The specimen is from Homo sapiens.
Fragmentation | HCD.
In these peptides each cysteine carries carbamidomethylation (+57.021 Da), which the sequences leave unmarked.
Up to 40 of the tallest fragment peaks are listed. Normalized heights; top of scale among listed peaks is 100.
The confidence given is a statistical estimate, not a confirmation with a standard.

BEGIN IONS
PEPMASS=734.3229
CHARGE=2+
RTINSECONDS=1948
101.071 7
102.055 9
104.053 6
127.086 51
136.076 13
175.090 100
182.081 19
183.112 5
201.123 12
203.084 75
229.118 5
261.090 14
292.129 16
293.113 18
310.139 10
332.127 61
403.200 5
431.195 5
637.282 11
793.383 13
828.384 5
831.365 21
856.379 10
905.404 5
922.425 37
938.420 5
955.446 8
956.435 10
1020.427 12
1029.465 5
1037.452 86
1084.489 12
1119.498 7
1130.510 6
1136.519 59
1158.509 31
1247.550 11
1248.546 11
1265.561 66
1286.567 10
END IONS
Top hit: AMEVDERPTEQY (confidence 0.99)
Modified residues: none | Chemical formula: C61H94N16O24S | Calculated mass: 1466.6348 Da | Precursor error: -2.4 ppm | Intensity explained: 88% | Backbone bonds with an ion: 9 of 11 | Measured neutral mass: 1466.631 Da
Interpreted peaks: {"101.071": "immonium Q", "102.055": "immonium E", "104.053": "immonium M", "136.076": "immonium Y", "175.090": "a2", "182.081": "y1", "201.123": "internal EV-CO", "203.084": "b2", "229.118": "internal EV", "261.090": "internal ME", "292.129": "y2-H2O", "293.113": "y2-NH3", "310.139": "y2", "332.127": "b3", "403.200": "a4", "431.195": "b4", "637.282": "y5", "793.383": "y6", "831.365": "b7", "905.404": "y7-NH3", "922.425": "y7", "1020.427": "y8-NH3", "1029.465": "b9", "1037.452": "y8", "1119.498": "y9-NH3", "1130.510": "a10", "1136.519": "y9", "1158.509": "b10", "1247.550": "y10-H2O", "1248.546": "y10-NH3", "1265.561": "y10", "1286.567": "b11"}